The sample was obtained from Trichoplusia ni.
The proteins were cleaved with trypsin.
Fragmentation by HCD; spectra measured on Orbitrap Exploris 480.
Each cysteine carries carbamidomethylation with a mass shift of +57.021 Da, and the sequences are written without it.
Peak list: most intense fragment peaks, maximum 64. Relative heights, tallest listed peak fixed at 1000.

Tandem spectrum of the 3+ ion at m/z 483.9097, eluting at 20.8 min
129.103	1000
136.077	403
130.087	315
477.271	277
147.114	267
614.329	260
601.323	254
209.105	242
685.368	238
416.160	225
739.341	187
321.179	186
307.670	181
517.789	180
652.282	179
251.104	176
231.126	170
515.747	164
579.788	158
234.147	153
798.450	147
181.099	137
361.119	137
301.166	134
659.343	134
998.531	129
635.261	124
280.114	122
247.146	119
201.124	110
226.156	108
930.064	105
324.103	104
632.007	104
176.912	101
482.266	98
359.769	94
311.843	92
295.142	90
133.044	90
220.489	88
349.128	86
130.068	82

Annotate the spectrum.
129.103 = y1-H2O | 130.087 = y1-NH3 | 133.044 = immonium C(cam) | 136.077 = immonium Y | 147.114 = y1 | 209.105 = internal-AH | 234.147 = y2 | 307.670 = y6++ | 321.179 = y3 | 324.103 = internal-YC | 361.119 = internal-CAE | 477.271 = y5 | 515.747 = b9++ | 579.788 = y11++ | 614.329 = y6 | 635.261 = b5-NH3 | 652.282 = b5 | 685.368 = y7 | 798.450 = y8 | 998.531 = y10

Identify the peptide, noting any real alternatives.
KYCAEIAHGVSSK (confidence 99%)

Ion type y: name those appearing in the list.
y1, y2, y3, y5, y6, y7, y8, y10 and y11.

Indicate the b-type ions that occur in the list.
b5 and b9.

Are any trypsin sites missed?
1 skipped, after K1.

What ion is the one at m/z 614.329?
Assignment for m/z 614.329: y6, i.e. the last 6 residues (HGVSSK), charge 1+.